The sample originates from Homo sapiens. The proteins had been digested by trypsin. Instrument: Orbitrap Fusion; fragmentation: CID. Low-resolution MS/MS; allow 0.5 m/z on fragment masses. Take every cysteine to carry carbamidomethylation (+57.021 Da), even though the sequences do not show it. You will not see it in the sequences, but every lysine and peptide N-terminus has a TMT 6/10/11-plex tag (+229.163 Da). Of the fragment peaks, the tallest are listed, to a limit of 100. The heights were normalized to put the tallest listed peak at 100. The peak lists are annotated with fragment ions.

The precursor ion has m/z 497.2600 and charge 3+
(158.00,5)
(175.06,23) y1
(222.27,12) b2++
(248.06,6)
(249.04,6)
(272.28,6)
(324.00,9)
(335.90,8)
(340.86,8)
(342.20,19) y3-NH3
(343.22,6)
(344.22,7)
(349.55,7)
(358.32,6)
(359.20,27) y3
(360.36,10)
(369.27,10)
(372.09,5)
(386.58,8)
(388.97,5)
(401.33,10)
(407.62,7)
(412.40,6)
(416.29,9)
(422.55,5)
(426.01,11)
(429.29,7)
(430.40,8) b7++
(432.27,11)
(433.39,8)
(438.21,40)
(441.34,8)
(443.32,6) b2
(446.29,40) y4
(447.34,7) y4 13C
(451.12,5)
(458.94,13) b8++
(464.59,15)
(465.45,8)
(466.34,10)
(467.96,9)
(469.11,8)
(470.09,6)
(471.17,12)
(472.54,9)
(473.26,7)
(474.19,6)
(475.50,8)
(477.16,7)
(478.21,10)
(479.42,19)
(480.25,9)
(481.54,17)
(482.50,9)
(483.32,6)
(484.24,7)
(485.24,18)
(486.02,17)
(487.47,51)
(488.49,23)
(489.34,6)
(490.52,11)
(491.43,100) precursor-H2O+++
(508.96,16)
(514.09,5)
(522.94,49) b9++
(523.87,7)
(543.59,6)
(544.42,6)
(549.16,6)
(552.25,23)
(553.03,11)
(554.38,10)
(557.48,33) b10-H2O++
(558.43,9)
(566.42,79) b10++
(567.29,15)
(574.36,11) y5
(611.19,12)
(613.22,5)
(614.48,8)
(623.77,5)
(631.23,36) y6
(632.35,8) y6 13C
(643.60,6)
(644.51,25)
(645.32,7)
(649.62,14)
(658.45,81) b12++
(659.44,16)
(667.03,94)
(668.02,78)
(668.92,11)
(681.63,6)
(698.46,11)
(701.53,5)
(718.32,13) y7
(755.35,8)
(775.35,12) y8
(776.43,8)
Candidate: GRQGSGSGQSPSR - 0.99
PTMs: only the fixed ones; Monoisotopic mass: 1488.7596 Da; Bond coverage: 8 of 12; Organism: Homo sapiens; Precursor neutral mass: 1488.758 Da; Termini: one end was not made by the enzyme; Stretches of unproven order: G1-R2, Q3-S5, P11-S12